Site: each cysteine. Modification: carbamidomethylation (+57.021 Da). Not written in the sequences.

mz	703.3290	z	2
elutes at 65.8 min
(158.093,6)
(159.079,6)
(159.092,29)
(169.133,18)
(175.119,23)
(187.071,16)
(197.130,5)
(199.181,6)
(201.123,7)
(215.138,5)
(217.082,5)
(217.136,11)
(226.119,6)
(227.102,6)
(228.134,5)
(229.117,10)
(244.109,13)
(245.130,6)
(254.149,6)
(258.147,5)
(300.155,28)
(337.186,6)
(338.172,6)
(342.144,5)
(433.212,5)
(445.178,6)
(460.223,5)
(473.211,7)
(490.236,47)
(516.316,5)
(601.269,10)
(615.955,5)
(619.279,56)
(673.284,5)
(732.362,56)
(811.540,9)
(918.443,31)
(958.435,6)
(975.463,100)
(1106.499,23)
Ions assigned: 158.093 (y1-NH3) | 159.092 (imm W) | 175.119 (y1) | 187.071 (b2) | 201.123 (internal-DL-CO) | 217.136 (internal-LM-CO) | 229.117 (internal-DL) | 244.109 (internal-GW) | 245.130 (internal-LM) | 300.155 (b3) | 433.212 (y4) | 473.211 (y5-NH3) | 490.236 (y5) | 601.269 (y6-H2O) | 619.279 (y6) | 732.362 (y7) | 918.443 (y8) | 958.435 (y9-NH3) | 975.463 (y9) | 1106.499 (y10)
Interpretation: ADLMGWIEGGNSR
Assignment confidence: confident, 99%
Formula: C59H92N18O20S | Calculated mass: 1404.6456 Da | Share of listed intensity explained: 80% | Bond coverage: 9 of 12 | From protein: Importin subunit beta-5 (MMYC01_201569, A0A175WBV6) | Taxon: Madurella mycetomatis | Stretches of unproven order: A1-D2, G10-S12

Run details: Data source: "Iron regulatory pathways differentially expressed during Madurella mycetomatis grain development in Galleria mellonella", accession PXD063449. Origin (species): Madurella mycetomatis. Sample conditions: strain: MM55; material: mycelia; treatment: iron limitation; time: 7 days; medium: iron-deplete yeast nitrogen base with glucose and glutamine, pH 6.5; extract: SDS lysate, FASP tryptic digest. The digesting enzyme was trypsin. Which instrument and fragmentation? Q Exactive and HCD.